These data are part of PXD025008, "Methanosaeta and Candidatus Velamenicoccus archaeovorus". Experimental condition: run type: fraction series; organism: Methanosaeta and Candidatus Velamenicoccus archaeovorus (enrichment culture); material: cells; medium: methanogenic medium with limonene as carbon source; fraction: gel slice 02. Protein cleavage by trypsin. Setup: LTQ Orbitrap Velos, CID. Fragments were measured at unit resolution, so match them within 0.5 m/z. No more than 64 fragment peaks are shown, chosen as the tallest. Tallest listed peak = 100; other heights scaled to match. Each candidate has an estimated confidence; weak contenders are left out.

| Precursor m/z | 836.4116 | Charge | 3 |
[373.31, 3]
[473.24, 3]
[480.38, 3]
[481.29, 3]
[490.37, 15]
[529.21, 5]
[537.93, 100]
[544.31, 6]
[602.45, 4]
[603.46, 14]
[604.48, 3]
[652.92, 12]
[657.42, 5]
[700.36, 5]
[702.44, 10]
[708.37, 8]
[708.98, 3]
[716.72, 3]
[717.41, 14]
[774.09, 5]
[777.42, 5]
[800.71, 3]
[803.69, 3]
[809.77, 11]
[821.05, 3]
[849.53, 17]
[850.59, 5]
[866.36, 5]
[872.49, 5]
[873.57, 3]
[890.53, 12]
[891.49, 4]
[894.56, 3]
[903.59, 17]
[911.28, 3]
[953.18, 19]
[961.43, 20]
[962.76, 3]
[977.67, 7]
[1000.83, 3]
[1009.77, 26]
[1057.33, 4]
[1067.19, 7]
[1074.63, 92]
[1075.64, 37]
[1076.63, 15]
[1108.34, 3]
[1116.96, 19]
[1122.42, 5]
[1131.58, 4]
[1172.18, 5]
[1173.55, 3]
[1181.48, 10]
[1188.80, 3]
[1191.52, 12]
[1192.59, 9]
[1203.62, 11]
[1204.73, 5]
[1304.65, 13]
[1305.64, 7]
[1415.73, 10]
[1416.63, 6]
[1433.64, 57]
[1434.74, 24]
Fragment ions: {"473.24": "y4-NH3", "490.37": "y4", "537.93": "y9 2+", "602.45": "y10 2+", "603.46": "y5", "604.48": "y5 iso1", "652.92": "b12 2+", "702.44": "y6", "717.41": "b13 2+", "774.09": "y13 2+", "777.42": "b7", "809.77": "y14 2+", "821.05": "b15-H2O 2+", "849.53": "y7", "850.59": "y7 iso1", "872.49": "b8-H2O", "873.57": "b8-H2O iso1", "890.53": "b8", "891.49": "b8 iso1", "894.56": "b16-H2O 2+", "903.59": "b16 2+", "953.18": "b17 2+", "961.43": "b9", "977.67": "y8", "1009.77": "b18 2+", "1067.19": "b19 2+", "1074.63": "y9", "1075.64": "y9 iso1", "1116.96": "b20 2+", "1172.18": "b21-H2O 2+", "1173.55": "b11-H2O", "1181.48": "b21 2+", "1191.52": "b11", "1192.59": "b11 iso1", "1203.62": "y10", "1304.65": "b12", "1305.64": "b12 iso1", "1415.73": "b13-H2O", "1416.63": "b13-H2O iso1", "1433.64": "b13", "1434.74": "b13 iso1"}
Best candidate: VFTGDQELADDLEPQFVLDVEK
How sure: 0.99
Lower-ranked matches: none close
Molecular formula: C112H171N25O40; Precursor error: +0.6 ppm; Intensity explained: 86%; Backbone bonds with an ion: 14 of 21; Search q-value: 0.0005; Observed mass: 2506.213 Da; Stretches of unproven order: V1-E7